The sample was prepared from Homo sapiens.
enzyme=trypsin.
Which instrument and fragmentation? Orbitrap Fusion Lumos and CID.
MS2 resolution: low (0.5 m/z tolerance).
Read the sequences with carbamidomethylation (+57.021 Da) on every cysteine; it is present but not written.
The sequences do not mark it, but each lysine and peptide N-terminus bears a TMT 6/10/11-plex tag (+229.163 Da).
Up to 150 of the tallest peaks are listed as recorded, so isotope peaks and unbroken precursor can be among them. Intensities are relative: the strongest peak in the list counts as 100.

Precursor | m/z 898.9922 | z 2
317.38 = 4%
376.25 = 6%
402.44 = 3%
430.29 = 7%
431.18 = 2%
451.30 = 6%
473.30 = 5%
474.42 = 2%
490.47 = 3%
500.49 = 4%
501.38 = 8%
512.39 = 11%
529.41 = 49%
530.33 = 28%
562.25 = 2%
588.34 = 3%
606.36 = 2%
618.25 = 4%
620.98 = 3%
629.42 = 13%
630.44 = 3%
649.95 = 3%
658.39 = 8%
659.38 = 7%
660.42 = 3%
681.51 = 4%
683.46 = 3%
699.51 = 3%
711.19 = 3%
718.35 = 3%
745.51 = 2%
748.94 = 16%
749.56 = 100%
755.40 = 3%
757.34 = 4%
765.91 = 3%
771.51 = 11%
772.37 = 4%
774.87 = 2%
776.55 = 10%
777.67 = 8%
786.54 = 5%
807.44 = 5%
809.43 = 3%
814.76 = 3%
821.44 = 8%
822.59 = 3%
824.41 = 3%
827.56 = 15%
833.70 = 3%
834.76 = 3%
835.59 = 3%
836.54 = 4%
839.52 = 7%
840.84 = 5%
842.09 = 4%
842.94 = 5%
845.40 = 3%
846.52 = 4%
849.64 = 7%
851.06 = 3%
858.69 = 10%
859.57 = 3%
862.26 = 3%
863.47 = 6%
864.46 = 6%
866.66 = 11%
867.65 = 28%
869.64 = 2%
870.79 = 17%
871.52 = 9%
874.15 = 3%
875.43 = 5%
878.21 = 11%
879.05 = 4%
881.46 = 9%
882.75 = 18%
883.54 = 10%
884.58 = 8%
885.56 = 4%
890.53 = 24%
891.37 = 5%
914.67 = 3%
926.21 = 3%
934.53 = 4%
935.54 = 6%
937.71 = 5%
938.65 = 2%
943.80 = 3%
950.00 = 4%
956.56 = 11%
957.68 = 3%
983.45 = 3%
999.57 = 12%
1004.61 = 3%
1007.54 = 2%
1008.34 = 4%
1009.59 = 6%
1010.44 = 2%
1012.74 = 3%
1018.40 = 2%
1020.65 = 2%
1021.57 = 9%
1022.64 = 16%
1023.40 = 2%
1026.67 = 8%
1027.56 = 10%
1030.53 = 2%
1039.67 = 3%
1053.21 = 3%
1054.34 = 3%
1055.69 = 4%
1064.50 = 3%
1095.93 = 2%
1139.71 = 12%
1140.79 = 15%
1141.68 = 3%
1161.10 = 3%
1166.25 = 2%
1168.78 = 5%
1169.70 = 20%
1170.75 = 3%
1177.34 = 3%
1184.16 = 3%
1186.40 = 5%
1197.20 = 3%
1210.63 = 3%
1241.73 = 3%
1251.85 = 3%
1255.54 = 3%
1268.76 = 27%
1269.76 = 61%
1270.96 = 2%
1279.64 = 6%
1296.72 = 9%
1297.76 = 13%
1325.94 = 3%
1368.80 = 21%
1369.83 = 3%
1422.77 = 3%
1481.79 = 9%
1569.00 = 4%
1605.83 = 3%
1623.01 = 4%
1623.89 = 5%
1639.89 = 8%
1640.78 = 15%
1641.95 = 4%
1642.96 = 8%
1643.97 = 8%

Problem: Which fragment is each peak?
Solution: 529.41 y(5), 658.39 y(6) +E, 771.51 y(7) +L, 934.53 y(8) +Y, 1021.57 y(9) +S, 1296.72 y(11) +QF, 430.29 b(2) +SL, 501.38 b(3) +A, 629.42 b(4) +Q, 776.55 b(5) +F, 863.47 b(6) +S, 1026.67 b(7) +Y, 1139.71 b(8) +L, 1268.76 b(9) +E, 1422.77 b(11) +PG, 1623.01 b(13) +SI, 512.39 y(5)-NH3, 1004.61 y(9)-NH3, 846.52 b(6)-NH3, 1009.59 b(7)-NH3, 402.44 a(2), 473.30 a(3), 431.18 b(2) 13C, 630.44 b(4) 13C, 772.37 y(7) 13C, 1010.44 b(7)-NH3 13C, 1623.89 b(13) 13C

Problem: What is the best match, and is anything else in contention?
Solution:
1. SLAQFSYLEPGSIR | high

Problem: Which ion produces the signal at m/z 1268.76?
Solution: m/z 1268.76 is labelled b(9), which refers to the first 9 residues (SLAQFSYLE), charge 1+.

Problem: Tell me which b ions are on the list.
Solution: b2, b3, b4, b5, b6, b7, b8, b9, b11 and b13.

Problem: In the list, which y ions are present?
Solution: y5, y6, y7, y8, y9 and y11.

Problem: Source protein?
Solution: DNA polymerase epsilon catalytic subunit A (POLE, Q07864), residues 1472 to 1485.